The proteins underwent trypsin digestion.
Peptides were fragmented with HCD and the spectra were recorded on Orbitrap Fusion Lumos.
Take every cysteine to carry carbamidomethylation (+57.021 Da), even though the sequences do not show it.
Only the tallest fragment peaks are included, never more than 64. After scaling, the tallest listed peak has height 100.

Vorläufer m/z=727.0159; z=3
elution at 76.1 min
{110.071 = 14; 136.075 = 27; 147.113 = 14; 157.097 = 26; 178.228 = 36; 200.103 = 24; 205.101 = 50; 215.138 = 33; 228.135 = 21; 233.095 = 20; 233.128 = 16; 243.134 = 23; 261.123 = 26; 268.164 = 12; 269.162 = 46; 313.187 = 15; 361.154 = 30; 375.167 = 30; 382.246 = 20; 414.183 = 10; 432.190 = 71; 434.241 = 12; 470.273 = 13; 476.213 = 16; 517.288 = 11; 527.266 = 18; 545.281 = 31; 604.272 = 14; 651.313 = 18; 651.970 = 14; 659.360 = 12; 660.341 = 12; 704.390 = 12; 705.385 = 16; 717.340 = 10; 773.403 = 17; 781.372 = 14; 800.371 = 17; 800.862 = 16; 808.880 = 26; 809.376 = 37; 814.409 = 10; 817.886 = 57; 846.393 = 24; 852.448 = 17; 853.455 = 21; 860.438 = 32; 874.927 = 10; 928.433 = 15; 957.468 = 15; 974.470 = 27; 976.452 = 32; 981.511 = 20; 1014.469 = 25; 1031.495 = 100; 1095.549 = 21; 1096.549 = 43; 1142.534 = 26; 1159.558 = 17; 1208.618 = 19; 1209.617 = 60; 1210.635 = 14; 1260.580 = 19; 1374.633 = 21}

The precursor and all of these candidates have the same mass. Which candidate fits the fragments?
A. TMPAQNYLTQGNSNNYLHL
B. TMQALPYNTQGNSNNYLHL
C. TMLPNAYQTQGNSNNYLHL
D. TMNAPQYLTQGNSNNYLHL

B; TMQALPYNTQGNSNNYLHL.

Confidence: firm
Ions assigned:
269.162	y2
382.246	y3
659.360	y5
773.403	y6
860.438	y7
974.470	y8
1031.495	y9
1159.558	y10
1260.580	y11
1374.633	y12
817.886	y14²⁺
233.095	b2
361.154	b3
432.190	b4
545.281	b5
1014.469	y9-NH3
1142.534	y10-NH3
808.880	y14-H2O²⁺
809.376	y14-NH3²⁺
414.183	b4-H2O
527.266	b5-H2O
205.101	a2
200.103	internal-QA
233.128	internal-PY-CO
261.123	internal-PY
313.187	internal-QAL
375.167	internal-PYN
476.213	internal-PYNT
604.272	internal-PYNTQ
110.071	imm H
136.075	imm Y